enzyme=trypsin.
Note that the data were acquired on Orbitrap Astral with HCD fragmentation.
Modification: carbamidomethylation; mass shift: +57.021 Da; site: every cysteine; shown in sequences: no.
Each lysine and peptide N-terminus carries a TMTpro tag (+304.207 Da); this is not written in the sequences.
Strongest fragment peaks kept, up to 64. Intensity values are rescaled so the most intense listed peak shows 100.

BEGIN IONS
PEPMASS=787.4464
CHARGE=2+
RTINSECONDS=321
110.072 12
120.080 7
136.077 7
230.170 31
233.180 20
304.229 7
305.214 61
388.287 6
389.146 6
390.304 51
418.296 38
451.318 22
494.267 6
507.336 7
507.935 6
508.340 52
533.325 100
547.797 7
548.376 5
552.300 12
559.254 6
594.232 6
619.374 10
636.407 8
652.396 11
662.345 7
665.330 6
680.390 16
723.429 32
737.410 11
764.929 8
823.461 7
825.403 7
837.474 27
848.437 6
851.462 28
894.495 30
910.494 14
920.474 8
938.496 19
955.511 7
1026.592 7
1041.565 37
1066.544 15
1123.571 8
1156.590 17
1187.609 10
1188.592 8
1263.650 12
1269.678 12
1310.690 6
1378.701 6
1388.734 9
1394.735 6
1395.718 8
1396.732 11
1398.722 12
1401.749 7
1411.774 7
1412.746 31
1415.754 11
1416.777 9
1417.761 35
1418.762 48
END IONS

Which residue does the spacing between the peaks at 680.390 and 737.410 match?
The difference is 57.020, which corresponds to glycine (G), residue mass 57.021.

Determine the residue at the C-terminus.
Lysine, symbol K.

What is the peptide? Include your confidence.
  LDFGNSQGK (0.99)

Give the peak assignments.
533.325 b2
305.214 cleaved tag
508.340 y2
390.304 a1
418.296 b1
1041.565 y7
723.429 y4
894.495 y6
851.462 b5
837.474 y5
451.318 y1
938.496 b6
1156.590 y8
680.390 b3
1066.544 b7
910.494 a6
737.410 b4
652.396 a3
619.374 y3-NH3
920.474 b6-H2O
636.407 y3
1123.571 b8
120.080 imm(F)
823.461 a5